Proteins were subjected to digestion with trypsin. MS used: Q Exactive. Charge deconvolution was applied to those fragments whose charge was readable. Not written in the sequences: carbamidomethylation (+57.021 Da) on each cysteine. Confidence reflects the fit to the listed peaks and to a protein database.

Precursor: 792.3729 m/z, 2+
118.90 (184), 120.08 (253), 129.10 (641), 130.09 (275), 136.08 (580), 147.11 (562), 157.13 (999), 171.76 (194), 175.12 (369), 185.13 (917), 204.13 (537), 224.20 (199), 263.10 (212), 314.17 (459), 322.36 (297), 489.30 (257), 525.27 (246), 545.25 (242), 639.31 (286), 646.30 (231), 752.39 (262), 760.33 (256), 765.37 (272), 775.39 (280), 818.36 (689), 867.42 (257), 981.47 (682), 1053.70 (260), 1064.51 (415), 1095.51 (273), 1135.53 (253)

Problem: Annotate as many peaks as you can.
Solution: y1 = 147.11, y2 = 204.13, y5 = 525.27, y6 = 639.31, y7 = 752.39, y8 = 867.42, y9 = 981.47, b2 = 185.13, b3 = 314.17, y1-H2O = 129.10, y1-NH3 = 130.09, y11-CH4SO = 1135.53, a2 = 157.13, Imm-F = 120.08

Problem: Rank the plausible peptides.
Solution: ALEAAM[Oxidation]NDINSSFGK 99%

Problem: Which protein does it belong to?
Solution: DNA repair protein recA homolog 1, chloroplastic (RECA, Q39199), residues 86 to 100; number of other genes with the same peptide: 3.

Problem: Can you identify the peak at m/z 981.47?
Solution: The peak at m/z 981.47 belongs to y9, i.e. the last 9 residues (NDINSSFGK), charge 1+.